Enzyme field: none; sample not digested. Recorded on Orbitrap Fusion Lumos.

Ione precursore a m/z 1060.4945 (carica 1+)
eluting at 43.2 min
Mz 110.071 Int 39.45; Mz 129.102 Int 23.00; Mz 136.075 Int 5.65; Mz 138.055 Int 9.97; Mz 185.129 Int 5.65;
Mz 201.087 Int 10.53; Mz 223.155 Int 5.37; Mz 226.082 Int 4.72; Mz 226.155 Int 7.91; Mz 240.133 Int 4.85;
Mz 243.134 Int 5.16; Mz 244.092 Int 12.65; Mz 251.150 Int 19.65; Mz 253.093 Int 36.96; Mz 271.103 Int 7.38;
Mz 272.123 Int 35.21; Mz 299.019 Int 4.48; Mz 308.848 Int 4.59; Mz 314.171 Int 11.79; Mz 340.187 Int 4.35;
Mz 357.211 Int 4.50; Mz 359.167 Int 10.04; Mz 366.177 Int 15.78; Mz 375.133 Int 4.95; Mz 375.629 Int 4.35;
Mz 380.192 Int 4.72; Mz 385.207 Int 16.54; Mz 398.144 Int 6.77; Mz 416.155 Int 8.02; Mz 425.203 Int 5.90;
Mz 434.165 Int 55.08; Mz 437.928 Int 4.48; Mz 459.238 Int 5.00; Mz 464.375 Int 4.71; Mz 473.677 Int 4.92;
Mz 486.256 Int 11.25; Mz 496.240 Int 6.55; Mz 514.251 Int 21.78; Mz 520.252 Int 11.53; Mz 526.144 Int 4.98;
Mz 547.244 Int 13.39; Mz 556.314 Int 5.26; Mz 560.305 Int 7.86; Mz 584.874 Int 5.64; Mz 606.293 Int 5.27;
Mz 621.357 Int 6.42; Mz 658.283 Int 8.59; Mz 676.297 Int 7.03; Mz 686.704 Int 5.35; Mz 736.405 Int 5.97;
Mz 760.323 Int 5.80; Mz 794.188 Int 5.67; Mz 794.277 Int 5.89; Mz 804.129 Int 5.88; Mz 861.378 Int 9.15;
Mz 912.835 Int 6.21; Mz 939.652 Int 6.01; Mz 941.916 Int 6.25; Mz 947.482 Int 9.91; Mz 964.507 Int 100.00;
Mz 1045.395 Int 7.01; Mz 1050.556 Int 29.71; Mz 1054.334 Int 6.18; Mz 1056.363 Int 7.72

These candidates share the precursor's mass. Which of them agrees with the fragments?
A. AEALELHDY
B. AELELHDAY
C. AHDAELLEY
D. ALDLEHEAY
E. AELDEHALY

The answer is A. b and y ions matched: 7 for A, 2 for B, 0 for C, 1 for D and 2 for E.

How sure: almost certain, 99%
Annotation: 110.071: immonium H, 136.075: immonium Y, 201.087: b2, 272.123: b3, 314.171: int. EAL, 357.211: a4, 366.177: int. LHD, 380.192: int. ELH, 385.207: b4, 416.155: y3-H2O, 434.165: y3, 486.256: a5, 496.240: b5-H2O, 514.251: b5, 547.244: y4, 658.283: y5-H2O, 676.297: y5